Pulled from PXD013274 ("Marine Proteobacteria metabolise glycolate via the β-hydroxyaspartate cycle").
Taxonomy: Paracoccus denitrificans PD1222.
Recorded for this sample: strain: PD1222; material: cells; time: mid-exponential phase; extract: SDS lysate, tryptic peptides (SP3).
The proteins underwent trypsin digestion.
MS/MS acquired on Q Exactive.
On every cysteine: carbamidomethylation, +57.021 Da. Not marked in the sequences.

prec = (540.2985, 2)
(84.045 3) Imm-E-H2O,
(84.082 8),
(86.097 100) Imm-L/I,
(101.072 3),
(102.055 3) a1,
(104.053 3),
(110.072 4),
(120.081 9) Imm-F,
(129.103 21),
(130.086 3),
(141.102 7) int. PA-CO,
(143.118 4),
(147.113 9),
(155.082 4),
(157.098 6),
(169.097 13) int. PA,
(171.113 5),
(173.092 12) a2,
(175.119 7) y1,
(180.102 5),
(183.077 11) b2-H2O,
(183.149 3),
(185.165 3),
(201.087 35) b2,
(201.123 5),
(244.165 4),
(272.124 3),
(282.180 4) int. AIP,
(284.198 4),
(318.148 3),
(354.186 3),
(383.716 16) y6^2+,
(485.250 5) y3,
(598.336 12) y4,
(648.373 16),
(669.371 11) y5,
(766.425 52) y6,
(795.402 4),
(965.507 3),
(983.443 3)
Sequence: EAIPALYFR
P(correct): 99%
Elemental formula: C52H78N12O13 | Calculated mass: 1078.5811 Da | Precursor mass error: +1.2 ppm | Explained intensity: 70% | Bonds covered: 6 of 8 | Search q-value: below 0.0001 | From protein: Uncharacterized protein (Pden_0486, A1AZA4) | Location: 32-40 | Measured neutral mass: 1078.582 Da | Order not fixed by the main ion series: E1-A2, Y7-F8